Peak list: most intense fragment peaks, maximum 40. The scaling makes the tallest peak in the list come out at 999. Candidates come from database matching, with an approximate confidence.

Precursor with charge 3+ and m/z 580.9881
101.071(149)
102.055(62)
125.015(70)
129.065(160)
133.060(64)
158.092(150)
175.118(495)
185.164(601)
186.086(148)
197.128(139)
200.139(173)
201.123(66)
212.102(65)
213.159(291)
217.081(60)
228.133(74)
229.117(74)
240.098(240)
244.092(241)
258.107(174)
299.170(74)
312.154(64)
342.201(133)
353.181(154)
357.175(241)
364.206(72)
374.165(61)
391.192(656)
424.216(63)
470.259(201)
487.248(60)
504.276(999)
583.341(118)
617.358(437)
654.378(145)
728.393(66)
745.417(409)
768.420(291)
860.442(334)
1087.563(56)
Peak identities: {"504.276": "y4", "391.192": "y3", "185.164": "a2", "175.118": "y1", "617.358": "y5", "745.417": "y6", "860.442": "y7", "213.159": "b2", "768.420": "b7", "357.175": "internal-VEQ", "244.092": "internal-DQ", "240.098": "internal-EQ-18", "470.259": "b4", "258.107": "internal-EQ", "200.139": "internal-NI-28", "158.092": "y1-17", "101.071": "imm(Q)", "186.086": "internal-AN", "654.378": "b6", "342.201": "b3", "583.341": "b5", "299.170": "internal-LAN", "228.133": "internal-NI", "229.117": "internal-VE", "364.206": "y6-18(2+)", "728.393": "y6-17", "201.123": "internal-LS", "102.055": "imm(E)", "374.165": "y3-17", "217.081": "internal-SE", "487.248": "y4-17", "1087.563": "y9"}
Match: LVEQLANIDQLLSER
Reliability: 99%
Modified residues: none | Chemical formula: C75H129N21O26 | Intensity explained: 90% | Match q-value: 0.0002 | Observed mass: 1739.942 Da

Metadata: Sample species: Brugia malayi. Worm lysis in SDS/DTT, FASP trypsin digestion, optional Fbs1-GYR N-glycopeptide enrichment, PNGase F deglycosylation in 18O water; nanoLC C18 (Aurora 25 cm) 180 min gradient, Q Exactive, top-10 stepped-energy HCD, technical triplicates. Experimental condition: material: whole worms; time: adult female; treatment: PNGase F deglycosylation in 18O water; extract: total tryptic peptides (no enrichment). The proteins had been digested by trypsin. The instrument was Q Exactive, and the fragmentation method was HCD.